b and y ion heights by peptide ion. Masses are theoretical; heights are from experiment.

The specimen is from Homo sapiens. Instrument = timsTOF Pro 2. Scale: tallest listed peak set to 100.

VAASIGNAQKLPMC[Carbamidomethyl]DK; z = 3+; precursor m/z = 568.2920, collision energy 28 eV
329.1819 44 b4
553.2109 37 y4
602.7943 41 y10^2+
613.3304 39 b7
631.3050 32 y11^2+
650.2637 60 y5
687.8470 47 y12^2+
721.3682 63 b14^2+
731.3630 100 y13^2+
763.3477 40 y6
766.8816 57 y14^2+
802.4001 86 y15^2+
891.4427 24 y7
940.5211 26 b10
1019.5012 61 y8
1261.6028 13 y11

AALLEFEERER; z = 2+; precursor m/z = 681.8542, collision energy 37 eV
256.1656 29 b3
460.2627 100 y3
865.4163 70 y6
994.4589 41 y7
1220.6270 59 y9

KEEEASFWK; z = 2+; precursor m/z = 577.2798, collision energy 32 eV
333.1921 99 y2
387.1874 63 b3
480.2605 100 y3
567.2925 57 y4
638.3297 75 y5
767.3723 61 y6
821.3676 61 b7
896.4149 77 y7
1007.4469 60 b8
1025.4574 48 y8

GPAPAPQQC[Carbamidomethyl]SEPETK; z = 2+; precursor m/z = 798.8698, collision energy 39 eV
394.2085 45 b5
474.2558 100 y4
690.3304 53 y6
747.3784 22 b8
850.3611 36 y7
994.4411 5 b10
1123.4836 27 b11
1203.5310 26 y10
1371.6208 6 y12
1442.6581 12 y13

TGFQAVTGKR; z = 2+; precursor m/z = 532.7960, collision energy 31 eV
306.1448 13 b3
360.2354 16 y3
434.2034 16 b4
461.2831 21 y4
505.2405 14 b5
560.3515 47 y5
604.3090 14 b6
631.3886 100 y6
705.3566 18 b7
759.4471 71 y7
890.4730 8 b9
906.5156 14 y8
963.5370 12 y9